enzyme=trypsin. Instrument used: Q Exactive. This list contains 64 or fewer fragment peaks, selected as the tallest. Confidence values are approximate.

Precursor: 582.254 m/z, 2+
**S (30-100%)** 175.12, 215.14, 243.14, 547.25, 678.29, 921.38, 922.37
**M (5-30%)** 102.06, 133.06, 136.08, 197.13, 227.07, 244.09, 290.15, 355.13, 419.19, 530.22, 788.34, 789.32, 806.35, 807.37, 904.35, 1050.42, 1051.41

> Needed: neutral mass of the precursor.
Evaluating 2 × (m/z − 1.00728) gives 1162.493 Da.

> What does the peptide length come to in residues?
A total of 9 residues.

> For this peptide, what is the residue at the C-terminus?
R, that is, arginine.

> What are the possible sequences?
LEDQMQEDR
Probability correct: 0.99

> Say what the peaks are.
215.14 a2+, 921.38 y7+, 678.29 y5+, 175.12 y1+, 547.25 y4+, 243.14 b2+, 290.15 y2+, 806.35 y6+, 419.19 y3+, 1051.41 y8+ isotope, 1050.42 y8+, 102.06 E immonium, 530.22 y4-NH3+, 789.32 y6-NH3+, 244.09 DQ internal, 904.35 y7-NH3+, 788.34 y6-H2O+

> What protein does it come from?
Caveolae-associated protein 2 (Cavin2, Q63918), residues 315 to 323.